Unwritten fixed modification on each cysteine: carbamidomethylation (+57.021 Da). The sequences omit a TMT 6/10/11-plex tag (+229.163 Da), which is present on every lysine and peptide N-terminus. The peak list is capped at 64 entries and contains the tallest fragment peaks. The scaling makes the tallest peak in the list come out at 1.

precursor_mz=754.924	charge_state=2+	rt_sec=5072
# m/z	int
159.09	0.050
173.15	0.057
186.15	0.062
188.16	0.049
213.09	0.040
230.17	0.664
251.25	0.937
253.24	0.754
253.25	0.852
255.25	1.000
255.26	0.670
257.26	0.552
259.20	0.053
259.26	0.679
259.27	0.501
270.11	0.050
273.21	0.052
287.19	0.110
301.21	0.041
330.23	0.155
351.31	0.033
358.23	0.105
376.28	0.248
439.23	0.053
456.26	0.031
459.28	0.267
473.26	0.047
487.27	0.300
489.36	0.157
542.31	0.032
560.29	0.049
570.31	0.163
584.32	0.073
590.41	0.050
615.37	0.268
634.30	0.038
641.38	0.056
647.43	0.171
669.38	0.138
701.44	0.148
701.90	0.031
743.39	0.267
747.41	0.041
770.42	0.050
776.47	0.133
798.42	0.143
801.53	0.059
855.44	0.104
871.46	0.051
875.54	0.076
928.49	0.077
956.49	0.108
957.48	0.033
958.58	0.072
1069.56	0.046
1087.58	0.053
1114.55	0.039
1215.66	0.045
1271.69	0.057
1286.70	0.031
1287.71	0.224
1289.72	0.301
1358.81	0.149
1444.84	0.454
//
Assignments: 376.28 [y1 +K], 489.36 [y2 +L], 590.41 [y3 +T], 647.43 [y4 +G], 776.47 [y5 +E], 875.54 [y6 +V], 287.19 [b1 +G], 358.23 [b2 +A], 487.27 [b3 +E], 634.30 [b4 +M(ox)], 958.58 [y7-CH4SO], 570.31 [b4-CH4SO], 669.38 [b5-CH4SO], 798.42 [b6-CH4SO], 855.44 [b7-CH4SO], 956.49 [b8-CH4SO], 259.20 [a1], 330.23 [a2], 459.28 [a3], 230.17 [tag ion]
Best candidate: GAEM(ox)VEGTLK
Confidence: almost certain, 99%
Modified residues: oxidation on M4; Intensity explained: 26%; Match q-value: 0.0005; Protein match: Uncharacterized protein (MGAL_10B007857, A0A8B6DKJ4); Protein positions: 451-460; Measured neutral mass: 1507.833 Da

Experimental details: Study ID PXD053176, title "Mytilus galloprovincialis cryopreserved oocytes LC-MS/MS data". Taxonomy: Mytilus galloprovincialis. Enzyme used for proteolysis: trypsin. The instrument used was LTQ Orbitrap Elite.